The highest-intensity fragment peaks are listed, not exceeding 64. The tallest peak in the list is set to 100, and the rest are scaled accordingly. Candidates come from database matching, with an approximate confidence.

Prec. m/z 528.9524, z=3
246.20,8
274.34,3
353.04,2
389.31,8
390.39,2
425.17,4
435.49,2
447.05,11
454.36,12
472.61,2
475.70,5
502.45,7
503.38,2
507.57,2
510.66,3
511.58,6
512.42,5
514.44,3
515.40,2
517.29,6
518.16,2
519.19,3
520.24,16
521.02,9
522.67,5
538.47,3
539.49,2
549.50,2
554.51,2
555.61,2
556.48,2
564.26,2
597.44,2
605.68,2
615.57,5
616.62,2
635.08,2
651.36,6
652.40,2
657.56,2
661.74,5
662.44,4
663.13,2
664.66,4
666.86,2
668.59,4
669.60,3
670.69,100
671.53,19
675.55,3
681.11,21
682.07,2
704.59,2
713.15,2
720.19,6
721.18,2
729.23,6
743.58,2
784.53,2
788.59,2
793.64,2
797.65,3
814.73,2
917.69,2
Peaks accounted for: 246.20 y2; 447.05 y8-18(2+); 597.44 y5; 657.56 b5-18; 668.59 y6; 670.69 b11(2+); 675.55 b5; 729.23 y12(2+); 788.59 b6; 797.65 y7
Peptide call: KW(diox)QSLIEAHVDVK (prob. 80%)

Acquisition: The biological source of the sample is Selaginella moellendorffii. The sample: run type: fraction series; material: green tissue; extract: native protein extract, size exclusion chromatography; fraction: SEC fraction 04. Protease used: trypsin. Mass spectrometer: Orbitrap Fusion Lumos. Fragment tolerance: 0.5 m/z.